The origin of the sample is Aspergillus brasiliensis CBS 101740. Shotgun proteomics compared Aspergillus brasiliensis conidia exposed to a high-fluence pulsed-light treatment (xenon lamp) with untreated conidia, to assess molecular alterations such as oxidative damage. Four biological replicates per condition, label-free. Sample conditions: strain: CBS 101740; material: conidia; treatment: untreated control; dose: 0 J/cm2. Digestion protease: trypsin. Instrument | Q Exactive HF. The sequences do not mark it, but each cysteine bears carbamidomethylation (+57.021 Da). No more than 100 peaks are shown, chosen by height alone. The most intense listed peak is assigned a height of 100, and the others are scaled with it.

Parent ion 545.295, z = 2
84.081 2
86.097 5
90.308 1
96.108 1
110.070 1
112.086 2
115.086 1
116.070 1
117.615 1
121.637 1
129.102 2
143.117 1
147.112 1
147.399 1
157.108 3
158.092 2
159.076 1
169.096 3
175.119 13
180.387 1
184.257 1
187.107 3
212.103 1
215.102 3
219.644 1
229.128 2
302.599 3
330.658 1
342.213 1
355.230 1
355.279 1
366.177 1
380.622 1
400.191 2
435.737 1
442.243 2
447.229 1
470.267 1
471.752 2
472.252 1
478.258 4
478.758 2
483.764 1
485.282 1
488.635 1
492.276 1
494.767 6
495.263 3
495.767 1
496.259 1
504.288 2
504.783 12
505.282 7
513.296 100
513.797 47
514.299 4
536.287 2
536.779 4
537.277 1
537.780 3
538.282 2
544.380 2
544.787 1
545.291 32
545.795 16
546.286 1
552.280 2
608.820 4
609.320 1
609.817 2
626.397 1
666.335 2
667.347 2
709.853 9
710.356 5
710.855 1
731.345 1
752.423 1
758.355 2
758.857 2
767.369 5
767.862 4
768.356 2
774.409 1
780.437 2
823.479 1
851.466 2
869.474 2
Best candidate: RNELM[Oxidation]ALAR
Posterior probability: 0.98
Next best: none in contention
Elemental formula: C44H80N16O14S | Monoisotopic mass: 1088.5761 Da | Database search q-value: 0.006 | Protein match: Stress response protein ish1 (ASPBRDRAFT_125142, A0A1L9UJN0) | Measured neutral mass: 1088.575 Da
Matched peaks: 175.119 (y1 +R), 400.191 (b3 +RNE), 330.658 (b5^2+ +LM[Oxidation]), 731.345 (b6 +A), 366.177 (b6^2+), 157.108 (y1-H2O), 158.092 (y1-NH3), 229.128 (y2-NH3), 342.213 (y3-NH3), 626.397 (y6-CH4SO), 495.263 (b4-H2O), 496.259 (b4-NH3), 780.437 (b7-CH4SO), 513.296 (precursor-CH4SO^2+), 536.287 (precursor-H2O^2+), 536.779 (precursor-NH3^2+), 86.097 (imm(L/I)), 112.086 (imm(R-NH3)), 513.797 (precursor-CH4SO^2+ M+1), 514.299 (precursor-CH4SO^2+ M+2), 537.277 (precursor-NH3^2+ M+1)